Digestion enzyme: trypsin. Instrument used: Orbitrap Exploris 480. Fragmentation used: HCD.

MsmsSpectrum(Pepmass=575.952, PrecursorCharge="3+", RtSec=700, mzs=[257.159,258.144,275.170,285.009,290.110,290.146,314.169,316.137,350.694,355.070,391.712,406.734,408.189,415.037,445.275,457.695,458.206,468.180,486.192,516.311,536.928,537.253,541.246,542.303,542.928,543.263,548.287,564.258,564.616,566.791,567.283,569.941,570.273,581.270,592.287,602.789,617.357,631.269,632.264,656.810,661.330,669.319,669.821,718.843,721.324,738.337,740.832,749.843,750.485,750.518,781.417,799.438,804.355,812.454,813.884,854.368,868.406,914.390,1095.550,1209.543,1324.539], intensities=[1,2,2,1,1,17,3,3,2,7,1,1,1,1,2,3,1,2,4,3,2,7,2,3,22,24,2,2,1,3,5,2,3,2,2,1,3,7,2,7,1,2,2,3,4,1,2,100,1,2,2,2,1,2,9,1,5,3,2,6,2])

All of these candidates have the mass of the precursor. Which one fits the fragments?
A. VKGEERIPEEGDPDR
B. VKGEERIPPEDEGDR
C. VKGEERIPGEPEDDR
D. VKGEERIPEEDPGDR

Option C: VKGEERIPGEPEDDR. Matched b and y ions stand at 11 for A, 11 for B, 15 for C and 11 for D.

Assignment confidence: very strong
What each peak is: 749.843 = y13²⁺; 543.263 = y14³⁺+i; 542.928 = y14³⁺; 290.146 = y2; 813.884 = y14²⁺; 631.269 = y5; 656.810 = y11²⁺; 721.324 = y12²⁺; 718.843 = b13²⁺; 316.137 = y5²⁺; 570.273 = parent-NH3³⁺; 457.695 = y8²⁺; 914.390 = y8; 548.287 = b10²⁺; 569.941 = parent-H2O³⁺; 592.287 = y10²⁺; 740.832 = y13-H2O²⁺; 812.454 = b7; 406.734 = b7²⁺; 661.330 = b12²⁺